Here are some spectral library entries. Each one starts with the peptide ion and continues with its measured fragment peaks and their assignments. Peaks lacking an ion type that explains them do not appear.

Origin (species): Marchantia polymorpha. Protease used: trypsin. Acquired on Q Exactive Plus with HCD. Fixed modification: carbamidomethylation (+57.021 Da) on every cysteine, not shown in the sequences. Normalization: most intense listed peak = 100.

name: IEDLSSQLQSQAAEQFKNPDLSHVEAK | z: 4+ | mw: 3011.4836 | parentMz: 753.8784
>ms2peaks
* m/z 101.071 (46) (imm(Q))
* m/z 129.102 (18) (y1-H2O)
* m/z 201.123 (35) (y2-NH3)
* m/z 215.139 (83) (a2)
* m/z 216.098 (40) (internal SQ)
* m/z 218.150 (17) (y2)
* m/z 229.118 (21) (internal DL)
* m/z 242.149 (20) (internal QL)
* m/z 243.133 (76) (b2)
* m/z 245.076 (18) (internal ED)
* m/z 285.119 (8) (internal SSQ-H2O)
* m/z 303.128 (18) (internal SSQ)
* m/z 316.150 (15) (internal DLS)
* m/z 329.180 (16) (y3-H2O)
* m/z 347.192 (13) (y3)
* m/z 358.160 (96) (b3)
* m/z 416.213 (16) (internal LSSQ)
* m/z 443.249 (16) (a4)
* m/z 446.259 (11) (y4)
* m/z 471.245 (12) (b4)
* m/z 498.260 (15) (y9^2)
* m/z 558.276 (11) (b5)
* m/z 583.321 (8) (y5)
* m/z 670.351 (16) (y6)
* m/z 692.861 (8) (y12^2)
* m/z 748.373 (11) (y13-NH3^2)
* m/z 756.890 (9) (y13^2)
* m/z 773.366 (28) (b7)
* m/z 783.433 (16) (y7)
* m/z 821.413 (19) (y14^2)
* m/z 848.418 (11) (y15-NH3^2)
* m/z 856.932 (40) (y15^2)
* m/z 883.944 (9) (y16-NH3^2)
* m/z 886.454 (10) (b8)
* m/z 892.450 (52) (y16^2)
* m/z 947.966 (19) (y17-NH3^2)
* m/z 956.478 (23) (y17^2)
* m/z 990.994 (7) (y18-H2O^2)
* m/z 991.485 (14) (y18-NH3^2)
* m/z 995.514 (51) (y9)
* m/z 999.996 (100) (y18^2)
* m/z 1055.023 (11) (y19-H2O^2)
* m/z 1055.516 (44) (y19-NH3^2)
* m/z 1064.027 (47) (y19^2)
* m/z 1109.558 (25) (y10)
* m/z 1120.567 (46) (y20^2)
* m/z 1184.591 (8) (y21^2)
* m/z 1228.119 (13) (y22^2)
* m/z 1237.643 (10) (y11)
* m/z 1384.724 (8) (y12)
Confidence: firm

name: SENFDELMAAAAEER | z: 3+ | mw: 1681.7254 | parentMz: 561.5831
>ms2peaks
* m/z 102.055 (10) (imm(E))
* m/z 104.053 (86) (imm(M))
* m/z 115.087 (25) (internal AA-CO)
* m/z 120.081 (13) (imm(F))
* m/z 143.082 (26) (internal AA)
* m/z 158.092 (6) (y1-NH3)
* m/z 175.090 (9) (internal MA-CO)
* m/z 175.119 (28) (y1)
* m/z 189.087 (24) (a2)
* m/z 199.071 (10) (b2-H2O)
* m/z 203.084 (10) (internal MA)
* m/z 214.118 (7) (internal AAA)
* m/z 217.081 (31) (b2)
* m/z 234.122 (9) (internal NF-CO)
* m/z 245.076 (8) (internal DE)
* m/z 262.119 (9) (internal NF)
* m/z 263.102 (5) (internal FD)
* m/z 274.122 (4) (internal MAA)
* m/z 287.134 (6) (y2-NH3)
* m/z 288.142 (5) (y5^2)
* m/z 304.161 (40) (y2)
* m/z 331.125 (10) (b3)
* m/z 358.161 (8) (internal DEL)
* m/z 377.144 (6) (internal NFD)
* m/z 392.144 (4) (internal FDE)
* m/z 433.205 (25) (y3)
* m/z 478.190 (8) (b4)
* m/z 487.213 (5) (y4-NH3)
* m/z 504.241 (72) (y4)
* m/z 506.185 (8) (internal ENFD)
* m/z 575.278 (100) (y5)
* m/z 593.221 (7) (b5)
* m/z 646.314 (85) (y6)
* m/z 704.252 (11) (b6-H2O)
* m/z 705.242 (8) (b6-NH3)
* m/z 717.351 (98) (y7)
* m/z 722.259 (19) (b6)
* m/z 807.345 (5) (a7)
* m/z 817.338 (13) (b7-H2O)
* m/z 818.327 (12) (b7-NH3)
* m/z 835.345 (30) (b7)
* m/z 848.390 (31) (y8)
* m/z 961.477 (4) (y9)
* m/z 966.384 (9) (b8)
* m/z 1205.543 (5) (y11)
Confidence: firm

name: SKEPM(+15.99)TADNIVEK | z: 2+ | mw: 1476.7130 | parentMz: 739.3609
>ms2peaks
* m/z 102.055 (7) (imm(E))
* m/z 129.102 (80) (y1-H2O)
* m/z 130.085 (7) (y1-NH3)
* m/z 147.113 (27) (y1)
* m/z 198.122 (8) (b2-H2O)
* m/z 216.134 (75) (b2)
* m/z 245.094 (15) (internal PM(+15.99))
* m/z 258.144 (24) (y2-H2O)
* m/z 276.154 (36) (y2)
* m/z 327.165 (32) (b3-H2O)
* m/z 345.176 (93) (b3)
* m/z 375.222 (17) (y3)
* m/z 417.178 (7) (internal PM(+15.99)TA)
* m/z 535.276 (16) (y10-CH4SO^2)
* m/z 558.270 (7) (y10-H2O^2)
* m/z 567.278 (100) (y10^2)
* m/z 602.350 (14) (y5)
* m/z 646.245 (8) (internal PM(+15.99)TADN)
* m/z 707.366 (31) (precursor-CH4SO^2)
* m/z 717.373 (16) (y6)
* m/z 730.354 (21) (precursor-H2O^2)
* m/z 788.415 (9) (y7)
* m/z 871.452 (7) (y8-H2O)
* m/z 889.461 (37) (y8)
* m/z 1036.508 (6) (y9)
* m/z 1069.548 (55) (y10-CH4SO)
* m/z 1103.486 (12) (b10)
* m/z 1133.547 (89) (y10)
* m/z 1202.558 (12) (b11)
* m/z 1262.582 (14) (y11)
Confidence: firm

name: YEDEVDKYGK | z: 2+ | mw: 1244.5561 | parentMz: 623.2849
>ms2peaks
* m/z 102.055 (8) (imm(E))
* m/z 129.102 (18) (y1-H2O)
* m/z 130.086 (6) (y1-NH3)
* m/z 136.076 (100) (imm(Y))
* m/z 147.113 (11) (y1)
* m/z 204.135 (11) (y2)
* m/z 217.081 (2) (internal ED-CO)
* m/z 244.129 (6) (internal DK)
* m/z 245.076 (11) (internal ED)
* m/z 265.118 (62) (a2)
* m/z 293.112 (26) (b2)
* m/z 344.146 (3) (internal DEV)
* m/z 367.197 (12) (y3)
* m/z 408.140 (10) (b3)
* m/z 459.172 (4) (internal DEVD)
* m/z 477.225 (7) (y8^2)
* m/z 495.291 (12) (y4)
* m/z 532.748 (6) (y9-H2O^2)
* m/z 537.179 (5) (b4)
* m/z 541.754 (8) (y9^2)
* m/z 592.308 (2) (y5-H2O)
* m/z 610.318 (17) (y5)
* m/z 614.279 (4) (precursor-H2O^2)
* m/z 614.771 (3) (precursor-NH3^2)
* m/z 709.384 (14) (y6)
* m/z 820.425 (3) (y7-H2O)
* m/z 838.431 (9) (y7)
* m/z 935.442 (3) (y8-H2O)
* m/z 953.456 (43) (y8)
* m/z 1064.474 (5) (y9-H2O)
* m/z 1082.496 (11) (y9)
Confidence: firm